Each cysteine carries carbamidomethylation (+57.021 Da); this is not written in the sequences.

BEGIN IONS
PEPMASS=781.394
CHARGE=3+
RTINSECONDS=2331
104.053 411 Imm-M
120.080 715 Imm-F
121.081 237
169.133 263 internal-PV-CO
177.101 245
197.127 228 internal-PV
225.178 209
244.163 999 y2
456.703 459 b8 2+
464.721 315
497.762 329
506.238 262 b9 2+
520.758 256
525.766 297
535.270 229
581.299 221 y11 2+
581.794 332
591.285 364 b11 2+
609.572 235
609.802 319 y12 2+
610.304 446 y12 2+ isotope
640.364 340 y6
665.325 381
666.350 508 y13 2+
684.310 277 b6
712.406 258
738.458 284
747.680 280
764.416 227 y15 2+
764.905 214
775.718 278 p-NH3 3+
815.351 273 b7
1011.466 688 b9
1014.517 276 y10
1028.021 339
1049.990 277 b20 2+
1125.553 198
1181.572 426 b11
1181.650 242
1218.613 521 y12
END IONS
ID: LNDGHFMPVLGFGT(-h2o)YAPAEVPK - 0.35

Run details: Sample origin: Homo sapiens. Recorded for this sample: strain: HepaRG; material: differentiated HepaRG cells; genotype: vector control. For digestion, trypsin was used. Acquisition was done on 6550 iFunnel Q-TOF LC/MS.